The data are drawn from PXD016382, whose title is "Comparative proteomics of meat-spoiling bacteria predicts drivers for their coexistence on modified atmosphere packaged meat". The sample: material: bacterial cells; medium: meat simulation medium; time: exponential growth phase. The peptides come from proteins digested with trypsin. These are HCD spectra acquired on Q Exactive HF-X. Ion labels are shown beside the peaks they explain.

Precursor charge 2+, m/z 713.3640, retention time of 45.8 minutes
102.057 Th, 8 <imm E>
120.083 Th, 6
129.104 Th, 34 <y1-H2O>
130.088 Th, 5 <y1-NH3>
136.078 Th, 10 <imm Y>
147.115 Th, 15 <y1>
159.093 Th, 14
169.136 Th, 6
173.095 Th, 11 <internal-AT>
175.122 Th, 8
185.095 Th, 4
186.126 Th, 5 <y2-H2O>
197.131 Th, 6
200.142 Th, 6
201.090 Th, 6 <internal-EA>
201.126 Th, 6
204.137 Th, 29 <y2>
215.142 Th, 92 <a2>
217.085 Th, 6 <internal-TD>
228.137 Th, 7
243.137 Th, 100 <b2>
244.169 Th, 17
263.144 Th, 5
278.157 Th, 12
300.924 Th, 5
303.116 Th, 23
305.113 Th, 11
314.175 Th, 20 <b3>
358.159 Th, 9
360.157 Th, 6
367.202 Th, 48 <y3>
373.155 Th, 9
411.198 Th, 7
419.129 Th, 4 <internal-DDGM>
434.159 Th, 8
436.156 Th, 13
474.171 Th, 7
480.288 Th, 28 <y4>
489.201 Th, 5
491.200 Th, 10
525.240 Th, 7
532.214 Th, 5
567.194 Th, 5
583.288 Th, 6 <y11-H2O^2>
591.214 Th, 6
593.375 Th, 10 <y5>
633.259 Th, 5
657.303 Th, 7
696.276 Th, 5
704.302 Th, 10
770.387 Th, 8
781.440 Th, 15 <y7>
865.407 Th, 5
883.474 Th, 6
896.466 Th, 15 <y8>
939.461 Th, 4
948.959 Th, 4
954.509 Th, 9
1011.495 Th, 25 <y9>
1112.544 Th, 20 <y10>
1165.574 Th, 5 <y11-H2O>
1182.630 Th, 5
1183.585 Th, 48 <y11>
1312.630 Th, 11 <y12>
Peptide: IEATDDGMIIYGK
ID confidence: 90%
Chemical formula: C62H100N14O22S; Theoretical neutral mass: 1424.6857 Da; Explained intensity: 66%; Cleavages seen: 11 of 12; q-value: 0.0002; Source protein: 3-phosphoshikimate 1-carboxyvinyltransferase (aroA, A0AAW9JVI0); Species: Carnobacterium maltaromaticum; Measured neutral mass: 1424.713 Da; Order not shown by the fragments: G7-M8